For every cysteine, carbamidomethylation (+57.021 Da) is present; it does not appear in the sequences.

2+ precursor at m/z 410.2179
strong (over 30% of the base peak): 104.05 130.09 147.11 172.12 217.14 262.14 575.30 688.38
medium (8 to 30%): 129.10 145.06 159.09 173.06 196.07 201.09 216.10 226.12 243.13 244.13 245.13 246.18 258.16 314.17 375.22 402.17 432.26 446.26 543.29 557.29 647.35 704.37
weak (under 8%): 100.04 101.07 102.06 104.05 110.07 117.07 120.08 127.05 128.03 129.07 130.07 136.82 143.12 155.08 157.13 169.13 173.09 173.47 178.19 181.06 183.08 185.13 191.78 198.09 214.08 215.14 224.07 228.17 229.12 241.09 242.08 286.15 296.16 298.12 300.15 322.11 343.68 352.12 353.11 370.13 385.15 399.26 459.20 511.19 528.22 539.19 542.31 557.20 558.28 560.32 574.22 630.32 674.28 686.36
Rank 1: MLEAIDK
Est. probability: 99%
Other candidates: nothing close
Modifications: none
Theoretical neutral mass: 818.4208 Da
Cleavages seen: 6 of 6
Observed mass: 818.421 Da
Residues the ladder does not order: none
Labelled peaks: 217.14 = a2, 262.14 = y2, 147.11 = y1, 104.05 = imm(M), 130.09 = y1-NH3, 575.30 = y5, 688.38 = y6, 314.17 = internal LEA, 129.10 = y1-H2O, 446.26 = y4, 375.22 = y3, 243.13 = internal LE, 557.29 = y5-H2O, 201.09 = internal EA, 245.13 = b2, 244.13 = y2-H2O, 215.14 = internal LE-CO, 300.15 = internal AID, 173.09 = internal EA-CO, 229.12 = internal ID, 183.08 = internal EA-H2O, 296.16 = internal LEA-H2O, 157.13 = internal AI-CO, 558.28 = y5-NH3, 185.13 = internal AI, 102.06 = imm(E)

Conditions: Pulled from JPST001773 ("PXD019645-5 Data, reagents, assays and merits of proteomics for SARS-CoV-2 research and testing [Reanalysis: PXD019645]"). Protease: trypsin. Mass spectrometer: Orbitrap Fusion Lumos.